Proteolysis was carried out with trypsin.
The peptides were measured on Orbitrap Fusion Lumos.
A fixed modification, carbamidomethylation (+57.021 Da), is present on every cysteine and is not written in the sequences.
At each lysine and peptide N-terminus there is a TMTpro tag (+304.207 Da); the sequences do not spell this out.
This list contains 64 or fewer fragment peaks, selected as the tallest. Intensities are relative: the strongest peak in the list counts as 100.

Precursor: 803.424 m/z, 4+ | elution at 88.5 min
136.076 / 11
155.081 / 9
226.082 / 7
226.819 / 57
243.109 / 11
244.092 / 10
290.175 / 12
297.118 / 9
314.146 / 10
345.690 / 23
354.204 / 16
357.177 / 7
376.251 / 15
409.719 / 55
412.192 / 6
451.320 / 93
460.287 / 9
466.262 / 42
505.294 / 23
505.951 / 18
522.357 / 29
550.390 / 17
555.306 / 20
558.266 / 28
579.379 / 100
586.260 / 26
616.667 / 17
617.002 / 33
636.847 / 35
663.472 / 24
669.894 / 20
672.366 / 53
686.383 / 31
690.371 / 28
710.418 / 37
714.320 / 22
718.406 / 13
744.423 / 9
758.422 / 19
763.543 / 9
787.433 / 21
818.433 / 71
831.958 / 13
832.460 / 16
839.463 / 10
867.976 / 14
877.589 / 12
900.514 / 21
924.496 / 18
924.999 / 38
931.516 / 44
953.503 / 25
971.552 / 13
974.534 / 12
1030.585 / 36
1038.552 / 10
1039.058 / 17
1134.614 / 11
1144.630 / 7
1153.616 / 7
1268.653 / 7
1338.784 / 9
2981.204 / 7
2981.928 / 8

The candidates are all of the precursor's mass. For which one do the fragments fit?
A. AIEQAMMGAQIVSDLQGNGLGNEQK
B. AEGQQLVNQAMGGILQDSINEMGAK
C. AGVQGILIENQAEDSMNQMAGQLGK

Selected: B, AEGQQLVNQAMGGILQDSINEMGAK.

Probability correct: 99%
What each peak is: 314.15 -> int(GQQ), 357.18 -> int(LQD), 376.25 -> b1, 451.32 -> y1, 505.29 -> b2, 522.36 -> y2, 579.38 -> y3, 672.37 -> b4-H2O, 690.37 -> b4, 710.42 -> y4, 818.43 -> b5, 839.46 -> y5, 931.52 -> b6, 953.50 -> y6, 1030.59 -> b7, 1144.63 -> b8, 1153.62 -> y8, 1268.65 -> y9